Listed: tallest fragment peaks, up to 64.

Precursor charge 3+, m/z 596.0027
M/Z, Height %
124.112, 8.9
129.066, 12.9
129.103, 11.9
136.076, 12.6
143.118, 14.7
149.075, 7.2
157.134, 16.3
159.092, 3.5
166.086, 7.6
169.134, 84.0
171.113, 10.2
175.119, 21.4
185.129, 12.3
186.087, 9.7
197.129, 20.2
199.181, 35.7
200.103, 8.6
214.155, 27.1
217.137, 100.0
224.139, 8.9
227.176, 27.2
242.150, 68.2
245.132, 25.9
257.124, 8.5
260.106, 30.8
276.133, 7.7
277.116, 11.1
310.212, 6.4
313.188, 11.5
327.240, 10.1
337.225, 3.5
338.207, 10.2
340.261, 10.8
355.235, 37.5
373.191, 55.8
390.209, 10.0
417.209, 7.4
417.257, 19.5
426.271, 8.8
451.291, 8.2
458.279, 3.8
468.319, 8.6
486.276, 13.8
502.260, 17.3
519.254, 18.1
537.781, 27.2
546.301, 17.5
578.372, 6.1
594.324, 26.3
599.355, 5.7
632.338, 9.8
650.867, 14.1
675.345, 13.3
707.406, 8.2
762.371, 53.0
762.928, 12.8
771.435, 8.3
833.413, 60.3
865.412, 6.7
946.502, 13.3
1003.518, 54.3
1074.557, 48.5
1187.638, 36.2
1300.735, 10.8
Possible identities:
* IMQLILAGLASEEGGKR (99%)
Molecular formula: C77H136N22O24S
Calculated monoisotopic mass: 1784.9819 Da
Mass error: +2.5 ppm
Intensity explained: 76%
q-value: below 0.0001
Protein match: Transcriptional regulator, TetR family (Pden_4630, A1BAZ9)
Protein positions: 188-204
Measured neutral mass: 1784.986 Da
Order not shown by the fragments: I1-M2, G14-K16
Fragment ions: 175.12: y1; 417.26: y4; 546.30: y5; 675.35: y6; 762.37: y7; 833.41: y8; 417.21: y8++; 946.50: y9; 1003.52: y10; 502.26: y10++; 1074.56: y11; 537.78: y11++; 1187.64: y12; 594.32: y12++; 1300.74: y13; 650.87: y13++; 707.41: y14++; 771.44: y15++; 245.13: b2; 373.19: b3; 486.28: b4; 599.36: b5; 762.93: y15-NH3++; 217.14: a2; 458.28: a4; 129.07: internal-AG; 143.12: internal-GL-CO; 157.13: internal-LA-CO; 171.11: internal-GL; 185.13: internal-LA; 199.18: internal-LI-CO; 214.16: internal-QL-CO; 227.18: internal-LI; 242.15: internal-QL; 260.11: internal-MQ; 313.19: internal-AGLA; 340.26: internal-LIL; 355.24: internal-QLI; 468.32: internal-QLIL

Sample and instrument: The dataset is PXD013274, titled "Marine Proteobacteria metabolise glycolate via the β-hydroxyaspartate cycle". In terms of species, the sample is from Paracoccus denitrificans PD1222. Sample conditions: strain: PD1222; material: cells; time: mid-exponential phase; extract: SDS lysate, tryptic peptides (SP3). Proteins were proteolysed with trypsin. The data come from Q Exactive.